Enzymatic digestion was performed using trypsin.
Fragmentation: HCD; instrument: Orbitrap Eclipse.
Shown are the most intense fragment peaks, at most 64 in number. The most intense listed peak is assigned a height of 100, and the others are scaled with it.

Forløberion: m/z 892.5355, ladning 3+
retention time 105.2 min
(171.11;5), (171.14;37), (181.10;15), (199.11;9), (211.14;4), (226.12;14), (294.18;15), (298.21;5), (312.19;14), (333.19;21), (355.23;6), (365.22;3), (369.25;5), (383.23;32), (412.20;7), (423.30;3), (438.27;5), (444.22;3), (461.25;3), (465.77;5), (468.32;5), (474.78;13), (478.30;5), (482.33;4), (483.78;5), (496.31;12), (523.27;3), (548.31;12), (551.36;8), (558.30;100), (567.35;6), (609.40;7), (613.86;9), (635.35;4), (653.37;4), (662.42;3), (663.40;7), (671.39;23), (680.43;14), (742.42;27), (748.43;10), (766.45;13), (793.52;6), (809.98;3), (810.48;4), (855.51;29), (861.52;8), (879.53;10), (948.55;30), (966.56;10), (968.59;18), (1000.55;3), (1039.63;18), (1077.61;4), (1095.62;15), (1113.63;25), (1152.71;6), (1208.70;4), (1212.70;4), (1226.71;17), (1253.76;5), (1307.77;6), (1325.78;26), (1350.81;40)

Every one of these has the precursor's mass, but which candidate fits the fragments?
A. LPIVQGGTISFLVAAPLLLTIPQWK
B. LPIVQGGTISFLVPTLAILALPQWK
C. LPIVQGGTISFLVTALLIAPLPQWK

Choose B, LPIVQGGTISFLVPTLAILALPQWK.

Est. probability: 98%
Explained peaks: {"171.11": "PT-CO internal", "181.10": "PT-H2O internal", "199.11": "PT internal", "211.14": "b2", "226.12": "PQ internal", "294.18": "PTL-H2O internal", "298.21": "LAI internal", "312.19": "PTL internal", "333.19": "y2", "369.25": "AILA internal", "383.23": "PTLA internal", "412.20": "PQW internal", "423.30": "b4", "438.27": "PIVQ internal", "444.22": "y3-NH3", "461.25": "y3", "496.31": "PTLAI internal", "551.36": "b5", "558.30": "y4", "609.40": "PTLAIL internal", "671.39": "y5", "742.42": "y6", "748.43": "b8-H2O", "766.45": "b8", "855.51": "y7", "861.52": "b9-H2O", "879.53": "b9", "948.55": "b10-H2O", "966.56": "b10", "968.59": "y8", "1039.63": "y9", "1095.62": "b11-H2O", "1113.63": "b11", "1152.71": "y10", "1208.70": "b12-H2O", "1226.71": "b12", "1253.76": "y11", "1307.77": "b13-H2O", "1325.78": "b13", "1350.81": "y12"}